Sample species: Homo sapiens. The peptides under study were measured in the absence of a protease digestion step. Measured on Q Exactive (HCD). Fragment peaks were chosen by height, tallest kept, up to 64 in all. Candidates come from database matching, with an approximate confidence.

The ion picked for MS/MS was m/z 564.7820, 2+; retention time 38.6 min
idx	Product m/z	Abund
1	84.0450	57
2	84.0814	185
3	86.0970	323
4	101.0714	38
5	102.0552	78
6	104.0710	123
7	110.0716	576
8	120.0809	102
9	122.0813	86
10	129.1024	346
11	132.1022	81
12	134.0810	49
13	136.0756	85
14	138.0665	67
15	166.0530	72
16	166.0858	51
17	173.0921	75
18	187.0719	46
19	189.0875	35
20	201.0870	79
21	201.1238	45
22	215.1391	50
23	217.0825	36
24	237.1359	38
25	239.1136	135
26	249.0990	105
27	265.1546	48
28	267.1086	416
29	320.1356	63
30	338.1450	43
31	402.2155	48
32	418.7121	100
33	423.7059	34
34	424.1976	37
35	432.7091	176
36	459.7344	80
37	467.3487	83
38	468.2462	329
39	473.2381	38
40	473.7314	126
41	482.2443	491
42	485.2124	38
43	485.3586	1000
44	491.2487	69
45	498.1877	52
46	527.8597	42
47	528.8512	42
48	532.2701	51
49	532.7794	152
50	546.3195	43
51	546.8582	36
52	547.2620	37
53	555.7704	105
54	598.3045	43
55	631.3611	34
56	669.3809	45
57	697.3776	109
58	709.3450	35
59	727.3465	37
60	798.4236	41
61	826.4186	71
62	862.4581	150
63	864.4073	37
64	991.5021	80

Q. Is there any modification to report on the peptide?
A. None to report.

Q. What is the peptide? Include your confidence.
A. HEAFKNHVF - 99%

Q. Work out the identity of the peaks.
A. 110.0716 is Imm-H, 482.2443 is b8++, 267.1086 is b2, 84.0814 is Imm-K-NH3, 432.7091 is b7++, 862.4581 is y7, 239.1136 is a2, 473.7314 is b8-NH3++, 555.7704 is p-H2O++, 249.0990 is b2-H2O, 120.0809 is Imm-F, 991.5021 is y8, 201.0870 is internal EA, 102.0552 is Imm-E, 173.0921 is internal EA-CO, 320.1356 is b3-H2O, 84.0450 is Imm-E-H2O, 166.0858 is y1, 402.2155 is y3, 265.1546 is y2, 338.1450 is b3, 237.1359 is internal HV, 485.2124 is b4, 473.2381 is b8-H2O++, 864.4073 is b7, 424.1976 is b7-NH3++, 727.3465 is b6, 709.3450 is b6-H2O, 423.7059 is b7-H2O++

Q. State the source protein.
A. Serine/threonine-protein kinase SMG1 (SMG1, Q96Q15), residues 594 to 602.

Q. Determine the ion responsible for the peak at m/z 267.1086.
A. m/z: 267.1086 | Ion: b2 | Description: the first 2 residues (HE), charge 1+

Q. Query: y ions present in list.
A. y1, y2, y3, y7 and y8.